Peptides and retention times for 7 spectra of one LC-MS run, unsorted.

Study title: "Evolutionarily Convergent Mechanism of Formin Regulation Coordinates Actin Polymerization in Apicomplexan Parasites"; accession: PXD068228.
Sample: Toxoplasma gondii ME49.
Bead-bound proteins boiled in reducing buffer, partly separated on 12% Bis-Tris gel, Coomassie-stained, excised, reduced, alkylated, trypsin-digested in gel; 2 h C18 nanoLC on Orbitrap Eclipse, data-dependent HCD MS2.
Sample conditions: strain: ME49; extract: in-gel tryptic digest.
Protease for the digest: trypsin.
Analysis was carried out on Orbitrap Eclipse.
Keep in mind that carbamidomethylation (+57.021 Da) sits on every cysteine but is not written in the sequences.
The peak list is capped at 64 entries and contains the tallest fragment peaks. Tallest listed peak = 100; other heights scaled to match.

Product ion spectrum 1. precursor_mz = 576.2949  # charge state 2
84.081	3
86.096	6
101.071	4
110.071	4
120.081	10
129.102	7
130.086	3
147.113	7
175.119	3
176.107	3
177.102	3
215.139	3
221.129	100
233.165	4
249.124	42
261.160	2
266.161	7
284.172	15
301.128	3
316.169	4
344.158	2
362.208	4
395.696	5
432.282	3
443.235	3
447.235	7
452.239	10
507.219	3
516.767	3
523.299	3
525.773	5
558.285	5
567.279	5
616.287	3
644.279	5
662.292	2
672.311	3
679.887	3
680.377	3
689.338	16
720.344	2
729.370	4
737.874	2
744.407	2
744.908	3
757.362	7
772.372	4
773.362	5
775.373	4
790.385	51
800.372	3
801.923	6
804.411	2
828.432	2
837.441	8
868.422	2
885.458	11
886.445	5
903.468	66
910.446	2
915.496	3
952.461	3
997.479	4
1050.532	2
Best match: TFLTNQYHK (prob. 99%)
Peak annotations: y1 (147.11) | y2 (284.17) | y3 (447.24) | y5 (689.34) | y6 (790.39) | y6++ (395.70) | y7 (903.47) | y7++ (452.24) | y8 (1050.53) | y8++ (525.77) | b2 (249.12) | b3 (362.21) | b7 (868.42) | y1-H2O (129.10) | y1-NH3 (130.09) | y2-H2O (266.16) | y5-NH3 (672.31) | y6-H2O (772.37) | y6-NH3 (773.36) | y7-H2O (885.46) | y7-NH3 (886.45) | y7-H2O++ (443.24) | y8-H2O++ (516.77) | a2 (221.13) | LT internal (215.14) | FL-CO internal (233.17) | FL internal (261.16) | YH internal (301.13) | TNQ internal (344.16) | TNQY internal (507.22) | immonium K-NH3 (84.08) | immonium L/I (86.10) | immonium Q (101.07) | immonium H (110.07) | immonium F (120.08)
Recorded at 22.1 min

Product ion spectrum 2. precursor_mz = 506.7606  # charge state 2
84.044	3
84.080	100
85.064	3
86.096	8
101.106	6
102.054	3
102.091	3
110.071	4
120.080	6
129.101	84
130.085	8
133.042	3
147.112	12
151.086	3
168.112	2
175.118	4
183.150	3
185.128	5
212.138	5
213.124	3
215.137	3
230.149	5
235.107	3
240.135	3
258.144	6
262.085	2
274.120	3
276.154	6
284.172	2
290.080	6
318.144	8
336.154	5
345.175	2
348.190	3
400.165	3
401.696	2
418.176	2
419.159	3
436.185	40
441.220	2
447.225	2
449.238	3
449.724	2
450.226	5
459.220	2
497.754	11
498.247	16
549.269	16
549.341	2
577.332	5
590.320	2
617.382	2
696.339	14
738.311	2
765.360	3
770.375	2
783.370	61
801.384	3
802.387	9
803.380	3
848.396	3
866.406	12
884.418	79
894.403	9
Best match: KTSFICEK (prob. 99%)
Peak annotations: y1 (147.11) | y2 (276.15) | y3 (436.19) | y4 (549.27) | y5 (696.34) | y6 (783.37) | y7 (884.42) | b2 (230.15) | b5 (577.33) | b7 (866.41) | y1-H2O (129.10) | y1-NH3 (130.09) | y2-H2O (258.14) | y3-H2O (418.18) | y3-NH3 (419.16) | y6-H2O (765.36) | b2-H2O (212.14) | b2-NH3 (213.12) | b4-NH3 (447.23) | b7-H2O (848.40) | a1 (101.11) | a5 (549.34) | parent-H2O++ (497.75) | parent-NH3++ (498.25) | SF internal (235.11) | CE-CO internal (262.09) | IC internal (274.12) | CE internal (290.08) | TSF-H2O internal (318.14) | TSF internal (336.15) | SFI internal (348.19) | TSFI internal (449.24) | immonium E-H2O (84.04) | immonium K-NH3 (84.08) | immonium L/I (86.10) | immonium E (102.05) | immonium F (120.08) | immonium C(cam) (133.04)
Recorded at 15.5 min

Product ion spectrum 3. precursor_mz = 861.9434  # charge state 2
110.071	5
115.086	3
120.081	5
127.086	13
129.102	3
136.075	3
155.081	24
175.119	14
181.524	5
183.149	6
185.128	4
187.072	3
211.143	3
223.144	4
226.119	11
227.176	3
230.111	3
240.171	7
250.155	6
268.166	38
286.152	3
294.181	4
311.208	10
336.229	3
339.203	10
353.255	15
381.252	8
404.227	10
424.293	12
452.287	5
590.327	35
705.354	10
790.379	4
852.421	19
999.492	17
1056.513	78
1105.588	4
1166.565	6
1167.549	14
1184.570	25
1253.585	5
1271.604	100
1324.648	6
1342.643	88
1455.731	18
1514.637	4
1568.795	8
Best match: GPLLASQGFFDSVTQR (prob. 99%)
Peak annotations: y1 (175.12) | y3 (404.23) | y5 (590.33) | y6 (705.35) | y7 (852.42) | y8 (999.49) | y9 (1056.51) | y10 (1184.57) | y11 (1271.60) | y12 (1342.64) | y13 (1455.73) | y14 (1568.80) | b2 (155.08) | b3 (268.17) | b4 (381.25) | b5 (452.29) | y2-NH3 (286.15) | y10-H2O (1166.57) | y10-NH3 (1167.55) | y11-H2O (1253.59) | b3-H2O (250.16) | a2 (127.09) | a3 (240.17) | a4 (353.26) | a5 (424.29) | PL-CO internal (183.15) | LA internal (185.13) | PL internal (211.14) | LL internal (227.18) | immonium F (120.08)
Recorded at 86.5 min

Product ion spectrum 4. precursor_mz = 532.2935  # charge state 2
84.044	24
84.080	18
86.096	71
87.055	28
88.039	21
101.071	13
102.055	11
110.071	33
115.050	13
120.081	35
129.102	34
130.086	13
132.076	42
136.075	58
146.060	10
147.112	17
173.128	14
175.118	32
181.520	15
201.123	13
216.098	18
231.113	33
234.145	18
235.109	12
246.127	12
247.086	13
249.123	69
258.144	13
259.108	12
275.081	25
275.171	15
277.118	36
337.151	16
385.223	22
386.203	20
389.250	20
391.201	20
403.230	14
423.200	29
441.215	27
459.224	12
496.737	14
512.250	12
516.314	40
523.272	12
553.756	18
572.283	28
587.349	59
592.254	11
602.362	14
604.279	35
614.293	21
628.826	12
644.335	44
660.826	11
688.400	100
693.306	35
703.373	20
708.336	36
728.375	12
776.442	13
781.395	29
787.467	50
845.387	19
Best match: EFVTALQQK (prob. 99%)
Peak annotations: y1 (147.11) | y2 (275.17) | y3 (403.23) | y4 (516.31) | y5 (587.35) | y6 (688.40) | y7 (787.47) | b2 (277.12) | y1-H2O (129.10) | y1-NH3 (130.09) | y2-NH3 (258.14) | y3-NH3 (386.20) | b2-H2O (259.11) | b4-H2O (459.22) | a1 (102.06) | a2 (249.12) | immonium E-H2O (84.04) | immonium K-NH3 (84.08) | immonium L/I (86.10) | immonium Q (101.07) | immonium F (120.08)
Recorded at 41.4 min

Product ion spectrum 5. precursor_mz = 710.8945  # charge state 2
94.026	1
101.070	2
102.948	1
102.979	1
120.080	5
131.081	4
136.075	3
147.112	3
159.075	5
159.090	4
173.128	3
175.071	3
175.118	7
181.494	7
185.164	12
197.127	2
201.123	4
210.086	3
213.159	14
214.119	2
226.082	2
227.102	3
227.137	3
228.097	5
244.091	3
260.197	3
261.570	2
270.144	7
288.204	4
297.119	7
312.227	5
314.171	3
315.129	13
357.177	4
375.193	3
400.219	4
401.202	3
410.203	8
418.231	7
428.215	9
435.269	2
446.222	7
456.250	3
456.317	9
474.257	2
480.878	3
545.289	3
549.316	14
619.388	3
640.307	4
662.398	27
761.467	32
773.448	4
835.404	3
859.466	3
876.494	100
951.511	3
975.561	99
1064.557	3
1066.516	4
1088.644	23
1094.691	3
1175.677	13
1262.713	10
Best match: ASSSLVDVINFLR (prob. 99%)
Peak annotations: y1 (175.12) | y2 (288.20) | y3 (435.27) | y4 (549.32) | y5 (662.40) | y6 (761.47) | y7 (876.49) | y8 (975.56) | y9 (1088.64) | y10 (1175.68) | y11 (1262.71) | b2 (159.08) | b5 (446.22) | b6 (545.29) | y7-NH3 (859.47) | b3-H2O (228.10) | b4-H2O (315.13) | b5-H2O (428.22) | a2 (131.08) | a5 (418.23) | SL-CO internal (173.13) | SS internal (175.07) | LV-CO internal (185.16) | SL internal (201.12) | LV internal (213.16) | VDV internal (314.17) | immonium F (120.08)
Recorded at 105.8 min

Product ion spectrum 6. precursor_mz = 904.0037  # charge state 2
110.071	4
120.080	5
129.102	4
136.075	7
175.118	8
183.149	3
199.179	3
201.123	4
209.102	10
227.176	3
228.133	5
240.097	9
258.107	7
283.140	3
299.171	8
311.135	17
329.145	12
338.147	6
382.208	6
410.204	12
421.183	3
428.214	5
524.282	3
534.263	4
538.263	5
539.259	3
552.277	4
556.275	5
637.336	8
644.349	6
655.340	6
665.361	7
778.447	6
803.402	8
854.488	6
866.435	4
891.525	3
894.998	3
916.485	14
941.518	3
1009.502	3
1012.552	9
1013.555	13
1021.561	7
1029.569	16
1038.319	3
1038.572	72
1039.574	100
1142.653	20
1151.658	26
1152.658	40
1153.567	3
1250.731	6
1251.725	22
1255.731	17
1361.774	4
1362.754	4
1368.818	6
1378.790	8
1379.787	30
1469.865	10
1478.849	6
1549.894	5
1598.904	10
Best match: AHETLLLLLNSELQGR (prob. 99%)
Peak annotations: y1 (175.12) | y7 (803.40) | y8 (916.49) | y9 (1029.57) | y10 (1142.65) | y11 (1255.73) | y12 (1368.82) | y13 (1469.87) | y14 (1598.90) | b2 (209.10) | b3 (338.15) | b5 (552.28) | b6 (665.36) | b7 (778.45) | b8 (891.53) | y9-NH3 (1012.55) | b4-H2O (421.18) | b5-H2O (534.26) | a5 (524.28) | parent-H2O++ (895.00) | LQG internal (299.17) | immonium H (110.07)
Probable second peptide in the scan: EQAVQVLPSPLPVSWR (2+, m/z 903.50): b2 (258.11) | b3 (329.15) | b4 (428.21) | b5 (556.28) | y5 (644.35) | b6 (655.34) | y7 (854.49) | y8 (941.52) | y9 (1038.57) | y10 (1151.66) | y11 (1250.73) | y12 (1378.79)
Recorded at 93.0 min

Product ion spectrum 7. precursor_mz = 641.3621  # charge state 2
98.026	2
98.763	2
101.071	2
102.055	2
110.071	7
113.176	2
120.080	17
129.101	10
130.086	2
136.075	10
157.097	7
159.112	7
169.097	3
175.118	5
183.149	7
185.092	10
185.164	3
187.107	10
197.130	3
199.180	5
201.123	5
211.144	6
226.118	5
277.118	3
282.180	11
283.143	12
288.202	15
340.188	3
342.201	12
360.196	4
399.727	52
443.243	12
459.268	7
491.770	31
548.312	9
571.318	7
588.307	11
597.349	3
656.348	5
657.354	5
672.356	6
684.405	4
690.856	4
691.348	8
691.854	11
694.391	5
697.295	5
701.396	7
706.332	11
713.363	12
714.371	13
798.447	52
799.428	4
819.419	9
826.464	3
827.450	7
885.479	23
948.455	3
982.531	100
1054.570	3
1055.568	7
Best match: VSLPSPLEVQGR (prob. 99%)
Peak annotations: y1 (175.12) | y3 (360.20) | y4 (459.27) | y5 (588.31) | y6 (701.40) | y7 (798.45) | y7++ (399.73) | y8 (885.48) | y8++ (443.24) | y9 (982.53) | y9++ (491.77) | y10++ (548.31) | b2 (187.11) | b2-H2O (169.10) | b3-H2O (282.18) | a2 (159.11) | PS-CO internal (157.10) | LP-CO internal (183.15) | PS internal (185.09) | SL internal (201.12) | LP internal (211.14) | PLE internal (340.19) | LEV internal (342.20) | immonium Q (101.07) | immonium E (102.06)
Recorded at 68.6 min